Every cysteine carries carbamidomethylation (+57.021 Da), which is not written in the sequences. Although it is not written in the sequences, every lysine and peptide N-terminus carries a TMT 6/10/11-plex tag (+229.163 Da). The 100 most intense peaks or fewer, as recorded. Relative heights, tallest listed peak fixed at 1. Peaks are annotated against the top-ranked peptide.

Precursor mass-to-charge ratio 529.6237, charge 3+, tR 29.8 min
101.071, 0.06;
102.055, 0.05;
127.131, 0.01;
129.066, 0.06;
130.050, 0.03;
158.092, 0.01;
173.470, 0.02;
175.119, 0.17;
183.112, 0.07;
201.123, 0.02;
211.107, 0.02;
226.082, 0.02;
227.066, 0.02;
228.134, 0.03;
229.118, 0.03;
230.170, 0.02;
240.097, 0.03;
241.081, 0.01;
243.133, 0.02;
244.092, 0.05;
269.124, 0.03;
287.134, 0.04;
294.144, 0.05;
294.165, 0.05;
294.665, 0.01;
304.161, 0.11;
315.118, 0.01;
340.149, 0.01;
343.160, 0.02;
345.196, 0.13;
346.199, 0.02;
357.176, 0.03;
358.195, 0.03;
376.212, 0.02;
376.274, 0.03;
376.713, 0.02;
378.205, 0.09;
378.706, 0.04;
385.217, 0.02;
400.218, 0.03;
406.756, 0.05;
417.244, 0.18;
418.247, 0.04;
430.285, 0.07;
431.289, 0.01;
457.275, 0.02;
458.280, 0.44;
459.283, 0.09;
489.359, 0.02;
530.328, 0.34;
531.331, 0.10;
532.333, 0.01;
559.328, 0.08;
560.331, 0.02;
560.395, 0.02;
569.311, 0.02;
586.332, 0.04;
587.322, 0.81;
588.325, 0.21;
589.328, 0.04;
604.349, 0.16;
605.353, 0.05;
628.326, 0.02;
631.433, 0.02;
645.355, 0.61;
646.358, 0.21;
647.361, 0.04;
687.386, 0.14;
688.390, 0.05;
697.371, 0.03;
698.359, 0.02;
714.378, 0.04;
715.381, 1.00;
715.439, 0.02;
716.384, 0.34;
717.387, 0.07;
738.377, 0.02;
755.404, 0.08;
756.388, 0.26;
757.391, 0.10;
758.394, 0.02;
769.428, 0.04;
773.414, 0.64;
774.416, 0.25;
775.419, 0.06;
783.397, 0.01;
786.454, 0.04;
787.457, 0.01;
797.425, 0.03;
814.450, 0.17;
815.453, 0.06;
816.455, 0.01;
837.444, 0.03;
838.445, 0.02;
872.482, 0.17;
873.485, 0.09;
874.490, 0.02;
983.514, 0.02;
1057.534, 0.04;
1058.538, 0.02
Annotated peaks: 175.119 [y1+] | 304.161 [y2+] | 417.244 [y3+] | 645.355 [y5+] | 773.414 [y6+] | 872.482 [y7+] | 345.196 [b1+] | 458.280 [b2+] | 587.322 [b3+] | 715.381 [b4+] | 814.450 [b5+] | 1057.534 [b7+] | 158.092 [y1-NH3+] | 287.134 [y2-NH3+] | 400.218 [y3-NH3+] | 628.326 [y5-NH3+] | 755.404 [y6-H2O+] | 756.388 [y6-NH3+] | 378.205 [y6-H2O++] | 983.514 [y8-NH3+] | 569.311 [b3-H2O+] | 697.371 [b4-H2O+] | 698.359 [b4-NH3+] | 797.425 [b5-NH3+] | 430.285 [a2+] | 559.328 [a3+] | 687.386 [a4+] | 786.454 [a5+] | 201.123 [int. DL-CO] | 228.134 [int. QV] | 229.118 [int. DL] | 243.133 [int. LE] | 244.092 [int. QD] | 343.160 [int. VQD] | 357.176 [int. EQV] | 101.071 [imm Q] | 102.055 [imm E] | 230.170 [intact tag] | 127.131 [tag reporter] | 346.199 [b1+ M+1] | 378.706 [y6-H2O++ M+1] | 418.247 [y3+ M+1] | 431.289 [a2+ M+1] | 459.283 [b2+ M+1] | 560.331 [a3+ M+1] | 588.325 [b3+ M+1] | 589.328 [b3+ M+2] | 646.358 [y5+ M+1] | 647.361 [y5+ M+2] | 688.390 [a4+ M+1] | 716.384 [b4+ M+1] | 717.387 [b4+ M+2] | 757.391 [y6-NH3+ M+1] | 758.394 [y6-NH3+ M+2] | 774.416 [y6+ M+1] | 775.419 [y6+ M+2] | 787.457 [a5+ M+1] | 815.453 [b5+ M+1] | 816.455 [b5+ M+2] | 873.485 [y7+ M+1] | 874.490 [y7+ M+2] | 1058.538 [b7+ M+1]
Leading candidate: DLEQVQDLLER, 0.99
Theoretical neutral mass: 1585.8514 Da | Precursor mass error: -1.4 ppm | Matched intensity: 83% | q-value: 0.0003 | From protein: Glycylpeptide N-tetradecanoyltransferase (CTHT_0018070, G0S2Q3) | Species: Chaetomium thermophilum | Measured neutral mass: 1585.849 Da

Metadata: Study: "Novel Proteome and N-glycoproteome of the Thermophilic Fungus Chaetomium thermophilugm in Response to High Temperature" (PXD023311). Sample origin: Thermochaetoides thermophila. The sample: strain: CGMCC 3.17990; material: mycelium; medium: CCM medium; time: 3 days growth; temperature: 30, 50 and 55 °C mixed in one TMT set; fraction: 6. Digestion was done with trypsin. Fragmentation was carried out by HCD, with Q Exactive Plus as the instrument.